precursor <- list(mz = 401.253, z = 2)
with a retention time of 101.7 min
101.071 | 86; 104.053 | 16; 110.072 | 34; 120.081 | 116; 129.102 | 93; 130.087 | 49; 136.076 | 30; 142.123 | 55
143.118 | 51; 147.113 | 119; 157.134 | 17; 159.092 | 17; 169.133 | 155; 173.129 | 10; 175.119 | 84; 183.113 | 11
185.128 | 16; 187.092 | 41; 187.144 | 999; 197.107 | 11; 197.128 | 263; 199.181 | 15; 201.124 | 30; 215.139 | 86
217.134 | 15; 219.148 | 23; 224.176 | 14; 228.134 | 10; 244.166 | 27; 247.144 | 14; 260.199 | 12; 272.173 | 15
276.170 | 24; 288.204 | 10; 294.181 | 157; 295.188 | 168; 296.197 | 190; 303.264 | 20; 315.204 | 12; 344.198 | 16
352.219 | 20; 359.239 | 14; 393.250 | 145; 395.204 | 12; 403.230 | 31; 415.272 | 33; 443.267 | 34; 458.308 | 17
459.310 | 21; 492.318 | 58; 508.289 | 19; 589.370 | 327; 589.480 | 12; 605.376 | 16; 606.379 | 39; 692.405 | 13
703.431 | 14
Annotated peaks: 175.119 is y1 +R | 288.204 is y2 +I | 359.239 is y3 +A | 458.308 is y4 +V | 605.376 is y5 +F | 197.128 is b2 +VP | 344.198 is b3 +F | 443.267 is b4 +V | 169.133 is a2 | 415.272 is a4 | 120.081 is immonium F
Candidate peptides:
- VPFVAIR, probability 99%
Calculated mass: 800.4909 Da
Explained intensity: 19%
Backbone bonds with an ion: 5 of 6
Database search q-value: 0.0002
Protein's organism: Homo sapiens
Precursor neutral mass: 800.491 Da

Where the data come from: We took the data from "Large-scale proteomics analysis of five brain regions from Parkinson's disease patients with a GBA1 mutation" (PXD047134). Derived from Homo sapiens. Sample details: material: brain tissue; clinical group: control. Protein cleavage by trypsin. How were the spectra acquired? On Q Exactive HF, using HCD.